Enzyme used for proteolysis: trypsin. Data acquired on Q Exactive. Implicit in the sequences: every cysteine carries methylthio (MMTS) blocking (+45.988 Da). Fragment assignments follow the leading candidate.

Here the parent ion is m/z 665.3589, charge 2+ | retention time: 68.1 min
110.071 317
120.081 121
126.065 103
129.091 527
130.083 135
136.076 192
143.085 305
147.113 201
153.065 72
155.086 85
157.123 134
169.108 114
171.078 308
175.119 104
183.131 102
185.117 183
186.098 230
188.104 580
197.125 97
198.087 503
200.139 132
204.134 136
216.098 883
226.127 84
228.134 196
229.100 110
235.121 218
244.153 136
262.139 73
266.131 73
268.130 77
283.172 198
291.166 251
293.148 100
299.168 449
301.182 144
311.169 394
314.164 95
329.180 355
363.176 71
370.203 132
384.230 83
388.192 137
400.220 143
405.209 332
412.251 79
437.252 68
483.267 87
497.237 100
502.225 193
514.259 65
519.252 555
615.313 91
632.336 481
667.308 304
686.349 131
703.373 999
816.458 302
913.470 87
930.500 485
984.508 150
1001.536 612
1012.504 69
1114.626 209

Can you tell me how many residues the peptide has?
13 residues.

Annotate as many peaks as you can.
y1 (147.113); a2 (188.104); b2-H2O (198.087); int NI-CO (200.139); y2 (204.134); b2 (216.098); int NI (228.134); y3 (291.166); b3-H2O (311.169); b3 (329.180); b4 (400.220); y4 (405.209); b5-NH3 (497.237); y5-NH3 (502.225); b5 (514.259); y5 (519.252); y6-NH3 (615.313); y6 (632.336); y7-NH3 (686.349); y7 (703.373); y8 (816.458); y9-NH3 (913.470); y9 (930.500); y10-NH3 (984.508); y10 (1001.536); y11 (1114.626)

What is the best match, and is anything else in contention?
* NTLANIALNNSGK - firm, 99%